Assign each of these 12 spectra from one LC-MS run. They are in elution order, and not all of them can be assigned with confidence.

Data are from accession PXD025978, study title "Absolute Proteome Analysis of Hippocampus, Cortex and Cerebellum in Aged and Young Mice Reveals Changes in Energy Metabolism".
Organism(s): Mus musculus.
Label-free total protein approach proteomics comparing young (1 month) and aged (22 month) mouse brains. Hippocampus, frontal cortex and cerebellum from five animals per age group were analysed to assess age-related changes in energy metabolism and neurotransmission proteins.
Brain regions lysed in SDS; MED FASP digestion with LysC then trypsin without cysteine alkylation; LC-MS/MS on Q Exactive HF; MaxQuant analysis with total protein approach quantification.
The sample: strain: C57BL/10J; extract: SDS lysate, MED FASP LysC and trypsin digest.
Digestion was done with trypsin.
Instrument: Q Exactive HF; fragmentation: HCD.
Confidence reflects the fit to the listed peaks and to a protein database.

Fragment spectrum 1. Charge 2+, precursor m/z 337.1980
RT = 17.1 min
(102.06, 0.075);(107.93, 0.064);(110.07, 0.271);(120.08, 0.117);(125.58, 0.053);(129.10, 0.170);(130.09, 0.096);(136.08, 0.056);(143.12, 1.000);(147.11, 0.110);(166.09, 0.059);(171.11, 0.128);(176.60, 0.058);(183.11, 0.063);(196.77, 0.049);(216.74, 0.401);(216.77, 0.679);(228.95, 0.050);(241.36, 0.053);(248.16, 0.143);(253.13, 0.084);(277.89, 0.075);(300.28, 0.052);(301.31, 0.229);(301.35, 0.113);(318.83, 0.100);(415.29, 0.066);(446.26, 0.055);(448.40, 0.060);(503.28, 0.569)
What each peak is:
143.12 a2
503.28 y5
129.10 y1-H2O
248.16 y2
171.11 b2
147.11 y1
130.09 y1-NH3
446.26 y4
Putative peptide: GIGPTTK [favoured]

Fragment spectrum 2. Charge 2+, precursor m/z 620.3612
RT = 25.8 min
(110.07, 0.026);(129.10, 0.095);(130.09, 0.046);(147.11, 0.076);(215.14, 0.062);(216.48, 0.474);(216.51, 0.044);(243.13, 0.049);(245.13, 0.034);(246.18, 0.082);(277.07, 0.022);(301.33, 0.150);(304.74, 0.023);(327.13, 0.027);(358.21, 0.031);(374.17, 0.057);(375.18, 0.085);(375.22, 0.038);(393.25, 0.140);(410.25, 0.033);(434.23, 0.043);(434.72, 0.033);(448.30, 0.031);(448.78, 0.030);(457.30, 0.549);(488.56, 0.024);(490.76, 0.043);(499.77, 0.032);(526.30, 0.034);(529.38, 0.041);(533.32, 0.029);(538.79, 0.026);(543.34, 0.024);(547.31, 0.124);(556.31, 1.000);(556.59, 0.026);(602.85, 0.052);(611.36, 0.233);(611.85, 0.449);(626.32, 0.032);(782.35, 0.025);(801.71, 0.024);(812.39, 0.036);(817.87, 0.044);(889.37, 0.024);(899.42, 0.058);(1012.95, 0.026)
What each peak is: nothing assigned
Putative peptide: none found

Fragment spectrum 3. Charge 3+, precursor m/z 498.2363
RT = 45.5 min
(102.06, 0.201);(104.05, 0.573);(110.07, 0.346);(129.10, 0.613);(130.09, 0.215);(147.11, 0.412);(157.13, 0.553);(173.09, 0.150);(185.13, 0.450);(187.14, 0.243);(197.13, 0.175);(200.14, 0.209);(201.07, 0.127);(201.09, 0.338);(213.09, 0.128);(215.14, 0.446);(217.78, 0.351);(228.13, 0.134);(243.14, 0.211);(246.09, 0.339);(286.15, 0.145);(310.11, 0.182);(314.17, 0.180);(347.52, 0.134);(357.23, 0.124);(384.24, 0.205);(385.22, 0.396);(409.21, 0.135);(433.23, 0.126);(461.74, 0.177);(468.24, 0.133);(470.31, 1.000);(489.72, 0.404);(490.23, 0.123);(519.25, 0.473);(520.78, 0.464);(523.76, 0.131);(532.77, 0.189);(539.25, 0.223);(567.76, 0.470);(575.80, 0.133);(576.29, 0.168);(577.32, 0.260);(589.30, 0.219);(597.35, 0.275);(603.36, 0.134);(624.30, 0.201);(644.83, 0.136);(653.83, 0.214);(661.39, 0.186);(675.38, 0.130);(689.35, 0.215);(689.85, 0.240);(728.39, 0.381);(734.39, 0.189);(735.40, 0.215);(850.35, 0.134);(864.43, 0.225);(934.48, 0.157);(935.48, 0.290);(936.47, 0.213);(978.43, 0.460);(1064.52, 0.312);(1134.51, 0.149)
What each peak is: nothing assigned
Putative peptide: no confident match

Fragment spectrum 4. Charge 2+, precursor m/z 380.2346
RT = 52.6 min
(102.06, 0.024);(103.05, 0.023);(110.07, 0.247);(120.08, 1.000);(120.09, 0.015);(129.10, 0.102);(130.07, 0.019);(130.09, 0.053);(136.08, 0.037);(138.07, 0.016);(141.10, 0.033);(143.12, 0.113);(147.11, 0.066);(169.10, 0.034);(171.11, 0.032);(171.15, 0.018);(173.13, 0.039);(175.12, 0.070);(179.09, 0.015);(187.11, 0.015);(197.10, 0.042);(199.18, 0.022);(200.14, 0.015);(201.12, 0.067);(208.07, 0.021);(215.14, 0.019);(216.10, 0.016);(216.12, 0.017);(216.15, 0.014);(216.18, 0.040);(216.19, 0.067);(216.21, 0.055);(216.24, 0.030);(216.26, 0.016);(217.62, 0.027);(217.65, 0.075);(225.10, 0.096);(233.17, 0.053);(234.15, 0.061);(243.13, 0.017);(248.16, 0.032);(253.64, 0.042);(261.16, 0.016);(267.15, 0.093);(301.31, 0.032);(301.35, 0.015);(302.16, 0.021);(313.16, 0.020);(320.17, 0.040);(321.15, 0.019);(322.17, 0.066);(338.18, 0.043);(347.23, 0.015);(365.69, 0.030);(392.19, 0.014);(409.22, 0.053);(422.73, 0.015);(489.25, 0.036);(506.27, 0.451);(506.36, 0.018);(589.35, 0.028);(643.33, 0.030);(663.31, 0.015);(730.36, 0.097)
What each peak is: nothing assigned
Putative peptide: not identified

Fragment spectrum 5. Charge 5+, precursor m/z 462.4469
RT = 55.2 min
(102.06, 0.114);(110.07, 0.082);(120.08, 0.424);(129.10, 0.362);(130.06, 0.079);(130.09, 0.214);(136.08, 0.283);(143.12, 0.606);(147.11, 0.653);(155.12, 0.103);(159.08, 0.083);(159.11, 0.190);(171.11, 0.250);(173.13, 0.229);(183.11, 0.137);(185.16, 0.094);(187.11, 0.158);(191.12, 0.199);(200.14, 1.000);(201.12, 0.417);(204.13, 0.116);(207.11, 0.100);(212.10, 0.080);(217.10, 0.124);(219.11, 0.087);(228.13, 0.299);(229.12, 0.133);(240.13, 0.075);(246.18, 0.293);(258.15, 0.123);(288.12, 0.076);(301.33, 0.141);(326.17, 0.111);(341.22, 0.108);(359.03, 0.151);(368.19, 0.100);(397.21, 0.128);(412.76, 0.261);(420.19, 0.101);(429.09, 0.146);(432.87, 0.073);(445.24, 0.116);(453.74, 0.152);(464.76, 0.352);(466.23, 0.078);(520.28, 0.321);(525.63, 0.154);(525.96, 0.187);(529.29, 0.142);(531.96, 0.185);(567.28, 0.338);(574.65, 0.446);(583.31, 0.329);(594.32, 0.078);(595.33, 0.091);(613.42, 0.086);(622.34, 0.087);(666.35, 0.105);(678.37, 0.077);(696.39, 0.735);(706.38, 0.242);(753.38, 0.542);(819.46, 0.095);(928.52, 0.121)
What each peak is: nothing assigned
Putative peptide: unassigned

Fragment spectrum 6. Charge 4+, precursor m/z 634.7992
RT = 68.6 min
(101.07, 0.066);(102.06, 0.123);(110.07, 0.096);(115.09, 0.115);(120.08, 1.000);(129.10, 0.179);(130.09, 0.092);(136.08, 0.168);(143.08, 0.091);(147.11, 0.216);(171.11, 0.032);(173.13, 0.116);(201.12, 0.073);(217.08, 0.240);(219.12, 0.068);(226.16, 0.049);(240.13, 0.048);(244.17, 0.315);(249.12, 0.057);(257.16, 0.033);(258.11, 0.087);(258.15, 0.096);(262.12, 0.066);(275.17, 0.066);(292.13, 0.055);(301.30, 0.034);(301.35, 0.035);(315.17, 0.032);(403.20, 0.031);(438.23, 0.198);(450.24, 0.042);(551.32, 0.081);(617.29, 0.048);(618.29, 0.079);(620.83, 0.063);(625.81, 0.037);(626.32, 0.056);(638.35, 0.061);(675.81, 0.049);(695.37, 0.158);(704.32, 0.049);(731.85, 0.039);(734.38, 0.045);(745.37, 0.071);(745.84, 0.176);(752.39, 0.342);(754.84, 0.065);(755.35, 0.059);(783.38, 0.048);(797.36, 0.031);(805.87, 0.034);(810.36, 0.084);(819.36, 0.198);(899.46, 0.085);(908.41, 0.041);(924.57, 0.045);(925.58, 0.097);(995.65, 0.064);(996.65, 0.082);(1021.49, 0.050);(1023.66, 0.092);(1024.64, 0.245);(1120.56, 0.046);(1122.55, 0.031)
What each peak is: nothing assigned
Putative peptide: none found

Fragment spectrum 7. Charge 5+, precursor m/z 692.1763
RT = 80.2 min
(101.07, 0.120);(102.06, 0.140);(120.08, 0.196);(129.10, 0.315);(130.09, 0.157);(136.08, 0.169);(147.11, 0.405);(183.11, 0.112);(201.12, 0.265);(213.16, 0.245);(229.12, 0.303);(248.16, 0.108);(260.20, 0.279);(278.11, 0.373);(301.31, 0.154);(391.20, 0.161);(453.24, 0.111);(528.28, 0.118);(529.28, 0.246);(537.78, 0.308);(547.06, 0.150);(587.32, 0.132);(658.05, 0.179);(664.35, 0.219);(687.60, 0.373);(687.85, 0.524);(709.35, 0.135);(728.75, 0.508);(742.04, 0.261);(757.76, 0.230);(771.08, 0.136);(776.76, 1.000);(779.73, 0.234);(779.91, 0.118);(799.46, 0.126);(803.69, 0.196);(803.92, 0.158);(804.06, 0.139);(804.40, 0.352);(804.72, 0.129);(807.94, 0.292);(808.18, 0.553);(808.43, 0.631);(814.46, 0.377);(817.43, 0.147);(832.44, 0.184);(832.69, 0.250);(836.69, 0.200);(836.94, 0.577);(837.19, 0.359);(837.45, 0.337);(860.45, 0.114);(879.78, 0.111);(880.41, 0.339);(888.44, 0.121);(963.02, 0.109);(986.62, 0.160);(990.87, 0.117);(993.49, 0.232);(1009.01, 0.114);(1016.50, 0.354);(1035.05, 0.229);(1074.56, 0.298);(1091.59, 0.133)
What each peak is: nothing assigned
Putative peptide: no peptide assigned

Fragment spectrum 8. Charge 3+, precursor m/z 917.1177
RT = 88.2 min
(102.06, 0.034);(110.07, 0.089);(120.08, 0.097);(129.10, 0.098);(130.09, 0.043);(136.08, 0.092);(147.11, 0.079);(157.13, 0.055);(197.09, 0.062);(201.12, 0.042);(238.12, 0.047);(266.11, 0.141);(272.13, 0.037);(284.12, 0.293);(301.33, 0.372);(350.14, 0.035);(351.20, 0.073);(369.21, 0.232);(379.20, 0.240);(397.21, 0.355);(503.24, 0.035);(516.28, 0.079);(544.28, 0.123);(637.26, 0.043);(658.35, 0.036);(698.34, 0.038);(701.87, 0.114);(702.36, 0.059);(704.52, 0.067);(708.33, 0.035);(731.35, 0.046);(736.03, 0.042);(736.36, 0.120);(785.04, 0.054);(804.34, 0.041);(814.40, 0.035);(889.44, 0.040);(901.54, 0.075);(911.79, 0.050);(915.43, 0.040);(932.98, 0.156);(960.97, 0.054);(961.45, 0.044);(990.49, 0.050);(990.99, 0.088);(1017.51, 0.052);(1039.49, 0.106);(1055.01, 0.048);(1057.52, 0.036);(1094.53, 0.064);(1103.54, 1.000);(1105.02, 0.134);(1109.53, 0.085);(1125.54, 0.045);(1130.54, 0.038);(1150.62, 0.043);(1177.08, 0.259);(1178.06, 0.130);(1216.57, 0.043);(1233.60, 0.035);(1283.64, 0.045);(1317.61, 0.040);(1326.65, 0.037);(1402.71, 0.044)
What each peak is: nothing assigned
Putative peptide: not identified

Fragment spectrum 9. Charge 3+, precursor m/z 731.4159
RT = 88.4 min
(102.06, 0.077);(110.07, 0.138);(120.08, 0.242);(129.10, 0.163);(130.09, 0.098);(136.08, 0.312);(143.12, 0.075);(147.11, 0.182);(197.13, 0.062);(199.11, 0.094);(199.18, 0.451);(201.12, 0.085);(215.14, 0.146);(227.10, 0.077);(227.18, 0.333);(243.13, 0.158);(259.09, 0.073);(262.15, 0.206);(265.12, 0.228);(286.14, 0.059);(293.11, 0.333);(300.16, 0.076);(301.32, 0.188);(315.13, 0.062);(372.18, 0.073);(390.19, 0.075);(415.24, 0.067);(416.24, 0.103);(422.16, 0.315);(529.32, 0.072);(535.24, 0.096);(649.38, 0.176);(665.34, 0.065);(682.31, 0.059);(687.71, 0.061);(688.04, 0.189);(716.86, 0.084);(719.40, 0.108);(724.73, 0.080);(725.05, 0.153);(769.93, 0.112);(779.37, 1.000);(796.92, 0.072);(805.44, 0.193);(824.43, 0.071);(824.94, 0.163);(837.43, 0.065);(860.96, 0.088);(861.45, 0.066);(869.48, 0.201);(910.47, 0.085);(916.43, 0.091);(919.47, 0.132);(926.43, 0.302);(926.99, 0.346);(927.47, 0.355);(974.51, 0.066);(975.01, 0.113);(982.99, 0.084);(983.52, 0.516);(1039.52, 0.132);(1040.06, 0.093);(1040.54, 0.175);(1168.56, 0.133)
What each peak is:
983.52 y18++
199.18 a2
926.99 y17++
227.18 b2
120.08 F immonium
869.48 y16++
805.44 y15++
147.11 y1
129.10 y1-H2O
975.01 y18-NH3++
769.93 y14++
719.40 y13++
130.09 y1-NH3
1040.06 y19++
860.96 y16-NH3++
796.92 y15-NH3++
974.51 y18-H2O++
315.13 internal DQA
Putative peptide: ILLDQATGVSRGVGFIRFDK [probable]
Modified residues: none
Bonds covered: 8 of 19
Protein: ELAV-like protein 3 (Elavl3, Q60900)
Residues whose order the peaks leave open: G8-D19
Likely also present: YEELFPAFSDSR (2+, m/z 730.84): y2 262.15, b2 293.11, b3 422.16, b4 535.24, y6 682.31, y7 779.37, y8 926.43, y9 1039.52, y10 1168.56

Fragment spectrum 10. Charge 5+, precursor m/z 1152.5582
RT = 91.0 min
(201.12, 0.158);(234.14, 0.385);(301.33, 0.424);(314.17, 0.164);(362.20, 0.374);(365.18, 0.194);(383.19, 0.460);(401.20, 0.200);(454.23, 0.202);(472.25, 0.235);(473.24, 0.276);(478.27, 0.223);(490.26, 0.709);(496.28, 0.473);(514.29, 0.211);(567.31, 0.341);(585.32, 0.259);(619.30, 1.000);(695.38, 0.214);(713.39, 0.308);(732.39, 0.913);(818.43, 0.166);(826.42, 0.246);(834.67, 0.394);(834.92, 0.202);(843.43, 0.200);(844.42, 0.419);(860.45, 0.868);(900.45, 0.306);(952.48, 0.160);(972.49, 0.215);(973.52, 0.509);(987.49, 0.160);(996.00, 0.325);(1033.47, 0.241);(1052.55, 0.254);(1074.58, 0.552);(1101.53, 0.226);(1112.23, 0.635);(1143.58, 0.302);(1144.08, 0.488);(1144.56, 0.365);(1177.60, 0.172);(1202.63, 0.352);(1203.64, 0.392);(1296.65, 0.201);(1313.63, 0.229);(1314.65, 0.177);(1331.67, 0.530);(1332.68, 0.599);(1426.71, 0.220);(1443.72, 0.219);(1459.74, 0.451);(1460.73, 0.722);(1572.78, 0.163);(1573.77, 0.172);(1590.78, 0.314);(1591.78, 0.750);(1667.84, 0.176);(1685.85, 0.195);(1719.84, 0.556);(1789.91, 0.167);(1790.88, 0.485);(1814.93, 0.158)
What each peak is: nothing assigned
Putative peptide: unknown
Several fragments fit a peptide of similar m/z: EALSLAQMQEQTLQLEQQSK (2+, m/z 1152.09): y2 234.14, b3 314.17, y3 362.20, b4 401.20, y4 490.26, b5 514.29, b6 585.32, y5 619.30, b7 713.39, y6 732.39, b8 844.42, y7 860.45, y9 1074.58, y11 1331.67, b13 1443.72, y12 1459.74, y13 1590.78

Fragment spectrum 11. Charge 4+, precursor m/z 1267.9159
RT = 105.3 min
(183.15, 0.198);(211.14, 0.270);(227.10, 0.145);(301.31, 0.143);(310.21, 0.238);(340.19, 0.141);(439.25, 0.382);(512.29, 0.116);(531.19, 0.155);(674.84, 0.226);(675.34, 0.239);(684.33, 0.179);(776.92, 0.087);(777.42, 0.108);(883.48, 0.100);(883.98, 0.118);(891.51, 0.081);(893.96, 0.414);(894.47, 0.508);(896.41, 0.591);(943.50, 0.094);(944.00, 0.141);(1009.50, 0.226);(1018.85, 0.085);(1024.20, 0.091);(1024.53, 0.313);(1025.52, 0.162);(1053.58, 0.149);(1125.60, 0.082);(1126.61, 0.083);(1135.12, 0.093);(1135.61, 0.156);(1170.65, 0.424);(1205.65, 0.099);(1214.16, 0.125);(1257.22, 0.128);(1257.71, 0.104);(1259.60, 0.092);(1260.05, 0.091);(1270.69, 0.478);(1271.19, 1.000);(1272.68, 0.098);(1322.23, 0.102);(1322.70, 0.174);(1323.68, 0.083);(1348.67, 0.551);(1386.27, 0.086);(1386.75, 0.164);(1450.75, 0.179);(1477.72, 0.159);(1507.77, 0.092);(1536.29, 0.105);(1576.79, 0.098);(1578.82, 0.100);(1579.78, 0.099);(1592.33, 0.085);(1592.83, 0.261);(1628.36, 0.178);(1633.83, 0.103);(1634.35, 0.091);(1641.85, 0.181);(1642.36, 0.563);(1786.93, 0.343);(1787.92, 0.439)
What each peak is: nothing assigned
Putative peptide: no peptide assigned

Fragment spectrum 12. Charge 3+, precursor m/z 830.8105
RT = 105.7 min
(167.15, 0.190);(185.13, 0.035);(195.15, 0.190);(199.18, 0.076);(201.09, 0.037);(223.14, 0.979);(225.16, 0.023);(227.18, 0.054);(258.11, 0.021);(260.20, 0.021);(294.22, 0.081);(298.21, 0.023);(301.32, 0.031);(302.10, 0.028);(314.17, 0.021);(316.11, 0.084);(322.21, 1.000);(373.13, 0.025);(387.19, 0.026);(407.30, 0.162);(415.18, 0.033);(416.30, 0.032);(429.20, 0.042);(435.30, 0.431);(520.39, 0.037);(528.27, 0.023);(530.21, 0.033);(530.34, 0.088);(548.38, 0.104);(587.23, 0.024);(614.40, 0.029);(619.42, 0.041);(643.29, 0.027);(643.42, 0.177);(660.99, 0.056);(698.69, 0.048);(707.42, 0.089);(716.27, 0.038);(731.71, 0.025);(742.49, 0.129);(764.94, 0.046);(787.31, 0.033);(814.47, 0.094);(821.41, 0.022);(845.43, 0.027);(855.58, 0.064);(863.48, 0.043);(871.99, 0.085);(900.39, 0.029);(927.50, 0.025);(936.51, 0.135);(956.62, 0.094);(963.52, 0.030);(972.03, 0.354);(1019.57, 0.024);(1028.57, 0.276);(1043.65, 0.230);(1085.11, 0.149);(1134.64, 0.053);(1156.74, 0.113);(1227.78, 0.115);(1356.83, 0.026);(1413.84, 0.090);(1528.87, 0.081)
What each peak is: nothing assigned
Putative peptide: no reliable match